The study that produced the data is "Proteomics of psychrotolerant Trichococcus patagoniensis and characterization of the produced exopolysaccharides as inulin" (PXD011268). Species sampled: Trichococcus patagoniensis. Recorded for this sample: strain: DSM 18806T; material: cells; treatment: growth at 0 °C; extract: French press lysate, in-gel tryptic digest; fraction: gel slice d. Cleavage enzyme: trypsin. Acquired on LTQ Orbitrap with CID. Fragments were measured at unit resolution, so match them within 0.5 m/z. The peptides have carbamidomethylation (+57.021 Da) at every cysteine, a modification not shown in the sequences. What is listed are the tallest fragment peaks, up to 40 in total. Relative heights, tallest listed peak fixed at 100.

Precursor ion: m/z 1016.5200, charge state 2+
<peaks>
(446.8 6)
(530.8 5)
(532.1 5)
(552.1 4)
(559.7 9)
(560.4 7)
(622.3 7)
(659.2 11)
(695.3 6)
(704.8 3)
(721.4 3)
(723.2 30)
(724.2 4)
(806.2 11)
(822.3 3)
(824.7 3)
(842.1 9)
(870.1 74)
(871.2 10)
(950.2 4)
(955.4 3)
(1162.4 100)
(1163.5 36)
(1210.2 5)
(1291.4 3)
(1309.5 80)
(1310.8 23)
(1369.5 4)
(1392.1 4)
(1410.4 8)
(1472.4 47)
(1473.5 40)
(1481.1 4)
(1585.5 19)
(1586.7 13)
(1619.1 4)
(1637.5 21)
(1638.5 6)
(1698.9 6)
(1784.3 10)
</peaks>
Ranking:
1) DM(ox)ALLYFPDGATVAGVFTK - 99%
Molecular formula: C94H142N20O28S
Calculated mass: 2031.0023 Da
Precursor error: +11.4 ppm
Bonds covered: 9 of 18
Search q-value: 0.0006
Taxon: Trichococcus patagoniensis
Measured neutral mass: 2031.025 Da
Order not shown by the fragments: D1-A3, P8-A11, A14-V16, F17-K19
Fragment assignments:
622.3 → y6
721.4 → y7
822.3 → y8
1162.4 → y12
1309.5 → y13
1472.4 → y14
1585.5 → y15
1698.9 → y16
446.8 → b4
723.2 → b6
870.1 → b7
1210.2 → b11
1410.4 → b13
1637.5 → b16
1291.4 → y13-H2O
532.1 → a5
695.3 → a6
842.1 → a7
724.2 → b6 13C
871.2 → b7 13C
1163.5 → y12 13C
1473.5 → y14 13C
1586.7 → y15 13C
1638.5 → b16 13C